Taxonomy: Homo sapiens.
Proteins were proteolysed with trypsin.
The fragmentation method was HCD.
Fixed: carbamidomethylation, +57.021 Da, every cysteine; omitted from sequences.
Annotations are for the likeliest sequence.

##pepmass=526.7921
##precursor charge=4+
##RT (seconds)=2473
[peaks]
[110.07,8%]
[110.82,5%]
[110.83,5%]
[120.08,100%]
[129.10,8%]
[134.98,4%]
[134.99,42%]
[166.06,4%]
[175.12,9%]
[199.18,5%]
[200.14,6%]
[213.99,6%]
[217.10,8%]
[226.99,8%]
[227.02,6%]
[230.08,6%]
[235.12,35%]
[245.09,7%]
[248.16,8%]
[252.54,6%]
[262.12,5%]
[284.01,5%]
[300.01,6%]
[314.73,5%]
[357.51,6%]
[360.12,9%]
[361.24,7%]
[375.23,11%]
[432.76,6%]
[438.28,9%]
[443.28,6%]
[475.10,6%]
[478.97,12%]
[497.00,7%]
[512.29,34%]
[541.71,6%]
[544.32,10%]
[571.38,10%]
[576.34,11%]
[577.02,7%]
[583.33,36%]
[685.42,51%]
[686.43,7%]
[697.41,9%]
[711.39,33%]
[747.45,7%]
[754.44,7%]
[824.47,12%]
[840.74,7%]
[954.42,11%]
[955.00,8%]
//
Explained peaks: 175.12 -> y1 +R, 375.23 -> y3 +LS, 512.29 -> y4 +H, 583.33 -> y5 +A, 711.39 -> y6 +Q, 824.47 -> y7 +L, 697.41 -> y12++, 576.34 -> y15+++ +PHV, 262.12 -> b2 +FN, 245.09 -> b2-NH3, 360.12 -> b3-NH3, 230.08 -> internal ND, 235.12 -> internal PH, 110.07 -> immonium H, 120.08 -> immonium F
Top hit: FNDPHVKTNLLLQAHLSR as its M+1 isotope (90%)
Chemical formula: C94H151N29O26
Monoisotopic mass: 2102.1385 Da
Backbone bonds with an ion: 9 of 17
Protein: U5 small nuclear ribonucleoprotein 200 kDa helicase (SNRNP200, O75643)
Organism: Homo sapiens
Measured neutral mass: 2103.139 Da (M+1 peak)
Order taken from the database: F1-N2, P4-V6, K7-L11, L16-S17